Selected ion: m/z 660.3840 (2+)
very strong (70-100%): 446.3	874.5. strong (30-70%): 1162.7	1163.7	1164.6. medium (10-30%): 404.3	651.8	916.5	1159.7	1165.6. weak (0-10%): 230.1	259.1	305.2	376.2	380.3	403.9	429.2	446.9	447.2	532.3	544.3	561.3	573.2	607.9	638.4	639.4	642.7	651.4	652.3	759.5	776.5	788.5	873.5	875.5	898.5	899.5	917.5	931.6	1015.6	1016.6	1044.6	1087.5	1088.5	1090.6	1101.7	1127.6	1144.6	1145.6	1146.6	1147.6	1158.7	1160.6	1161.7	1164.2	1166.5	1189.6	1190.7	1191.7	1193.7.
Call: [+304.2071]-VQQVDGITR (0.99)
Modified residues: a TMTpro tag on the N-terminus | Molecular formula: C50[13C]7H99N15[15N]2O18 | Theoretical neutral mass: 1318.7530 Da | Error: +0.4 ppm | Residues whose order the peaks leave open: Q3-V4
What each peak is:
259.1 → y2-NH3
376.2 → a1
404.3 → b1
429.2 → y4-NH3
446.3 → y4
532.3 → b2
561.3 → y5
651.4 → precursor-H2O++
759.5 → b4
788.5 → y7
874.5 → b5
875.5 → b5 13C
899.5 → y8-NH3
916.5 → y8
917.5 → y8 13C
931.6 → b6
1044.6 → b7
1127.6 → b8-H2O
1145.6 → b8
1146.6 → b8 13C

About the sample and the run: Sample source (organism): Streptomyces formicae. Sample conditions: material: whole-cell biomass; medium: SFM agar; time: 5 days growth. Digested with trypsin. MS instrument: Orbitrap Eclipse | fragmentation: CID. Low-resolution MS/MS; allow 0.5 m/z on fragment masses.